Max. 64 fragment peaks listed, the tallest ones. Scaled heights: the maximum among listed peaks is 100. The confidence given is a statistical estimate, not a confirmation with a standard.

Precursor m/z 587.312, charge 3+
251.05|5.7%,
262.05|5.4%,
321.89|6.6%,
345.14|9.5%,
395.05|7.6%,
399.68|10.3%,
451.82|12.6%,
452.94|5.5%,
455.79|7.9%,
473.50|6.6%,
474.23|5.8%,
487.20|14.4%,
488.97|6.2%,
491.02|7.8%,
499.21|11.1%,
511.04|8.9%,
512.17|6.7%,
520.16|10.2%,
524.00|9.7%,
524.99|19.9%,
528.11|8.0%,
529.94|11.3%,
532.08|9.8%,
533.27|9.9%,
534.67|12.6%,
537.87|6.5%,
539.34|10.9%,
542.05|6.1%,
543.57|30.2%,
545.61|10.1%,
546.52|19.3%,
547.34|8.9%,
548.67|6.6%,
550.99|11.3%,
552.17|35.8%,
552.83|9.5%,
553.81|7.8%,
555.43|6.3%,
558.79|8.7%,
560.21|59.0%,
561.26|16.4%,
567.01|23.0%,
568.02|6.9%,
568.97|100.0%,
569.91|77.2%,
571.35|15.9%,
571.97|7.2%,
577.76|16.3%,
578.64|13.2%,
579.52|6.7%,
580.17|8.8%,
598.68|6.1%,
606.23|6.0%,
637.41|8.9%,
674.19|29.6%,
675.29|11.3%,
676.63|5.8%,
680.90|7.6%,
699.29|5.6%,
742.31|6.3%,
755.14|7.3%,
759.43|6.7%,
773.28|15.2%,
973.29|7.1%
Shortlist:
1) ELRDIC(cam)ADILSVLDK (prob. 0.99)
Modifications: carbamidomethylation on C6 | Calculated monoisotopic mass: 1758.9186 Da | Matched intensity: 14% | Bond coverage: 4 of 14 | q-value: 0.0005 | Residues whose order the peaks leave open: E1-A7, D8-I9, L10-S11, V12-L13, D14-K15
Fragment ions:
251.05|5.7% [unknown],
262.05|5.4% [y(2)],
321.89|6.6% [unknown],
345.14|9.5% [unknown],
395.05|7.6% [unknown],
399.68|10.3% [unknown],
451.82|12.6% [y(8)++],
452.94|5.5% [unknown],
455.79|7.9% [unknown],
473.50|6.6% [unknown],
474.23|5.8% [y(4)],
487.20|14.4% [b(8)++ or y(9)++],
488.97|6.2% [unknown],
491.02|7.8% [unknown],
499.21|11.1% [unknown],
511.04|8.9% [unknown],
512.17|6.7% [unknown],
520.16|10.2% [unknown],
524.00|9.7% [unknown],
524.99|19.9% [unknown],
528.11|8.0% [unknown],
529.94|11.3% [unknown],
532.08|9.8% [unknown],
533.27|9.9% [unknown],
534.67|12.6% [b(9)-H2O++],
537.87|6.5% [unknown],
539.34|10.9% [unknown],
542.05|6.1% [unknown],
543.57|30.2% [b(9)++],
545.61|10.1% [unknown],
546.52|19.3% [unknown],
547.34|8.9% [unknown],
548.67|6.6% [unknown],
550.99|11.3% [unknown],
552.17|35.8% [unknown],
552.83|9.5% [unknown],
553.81|7.8% [unknown],
555.43|6.3% [unknown],
558.79|8.7% [unknown],
560.21|59.0% [unknown],
561.26|16.4% [unknown],
567.01|23.0% [unknown],
568.02|6.9% [unknown],
568.97|100.0% [unknown],
569.91|77.2% [unknown],
571.35|15.9% [unknown],
571.97|7.2% [unknown],
577.76|16.3% [unknown],
578.64|13.2% [unknown],
579.52|6.7% [unknown],
580.17|8.8% [unknown],
598.68|6.1% [unknown],
606.23|6.0% [unknown],
637.41|8.9% [unknown],
674.19|29.6% [y(6)],
675.29|11.3% [y(6) isotope],
676.63|5.8% [unknown],
680.90|7.6% [unknown],
699.29|5.6% [unknown],
742.31|6.3% [unknown],
755.14|7.3% [unknown],
759.43|6.7% [unknown],
773.28|15.2% [unknown],
973.29|7.1% [unknown]

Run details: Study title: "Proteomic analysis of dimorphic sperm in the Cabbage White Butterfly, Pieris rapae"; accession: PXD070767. Taxonomy: Pieris rapae rapae. The sample: health: wild-caught adult male. Proteins were cut into peptides with trypsin. Spectra from Orbitrap Fusion Lumos, fragmentation method CID. Fragments were measured at unit resolution, so match them within 0.5 m/z.